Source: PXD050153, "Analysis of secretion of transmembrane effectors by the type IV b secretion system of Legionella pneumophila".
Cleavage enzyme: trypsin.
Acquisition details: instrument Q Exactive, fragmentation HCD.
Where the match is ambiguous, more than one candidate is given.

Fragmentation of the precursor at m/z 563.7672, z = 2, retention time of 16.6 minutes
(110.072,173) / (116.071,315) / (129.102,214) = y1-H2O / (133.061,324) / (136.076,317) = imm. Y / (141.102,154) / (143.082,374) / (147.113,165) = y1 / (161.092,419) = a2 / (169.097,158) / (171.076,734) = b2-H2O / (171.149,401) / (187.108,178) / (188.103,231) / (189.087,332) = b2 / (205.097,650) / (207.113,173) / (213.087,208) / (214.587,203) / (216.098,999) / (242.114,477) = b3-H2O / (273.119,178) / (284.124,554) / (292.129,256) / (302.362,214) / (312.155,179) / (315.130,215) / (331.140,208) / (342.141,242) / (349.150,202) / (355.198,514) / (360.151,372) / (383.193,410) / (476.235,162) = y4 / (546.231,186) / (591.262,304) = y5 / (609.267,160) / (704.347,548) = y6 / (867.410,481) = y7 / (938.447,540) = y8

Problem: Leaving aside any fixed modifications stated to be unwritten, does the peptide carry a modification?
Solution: No.

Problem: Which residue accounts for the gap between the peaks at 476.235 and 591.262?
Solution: With a residue mass of 115.027, aspartate (D) matches the gap of 115.027.

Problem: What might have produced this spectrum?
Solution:
#1 STAYLDEAEK (almost certain)

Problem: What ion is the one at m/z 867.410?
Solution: Peak at m/z 867.410, assigned y7: the last 7 residues (YLDEAEK), charge 1+.

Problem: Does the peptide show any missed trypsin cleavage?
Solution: No missed sites.

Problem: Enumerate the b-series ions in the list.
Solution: b2.

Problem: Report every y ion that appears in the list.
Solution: y1, y4, y5, y6, y7 and y8.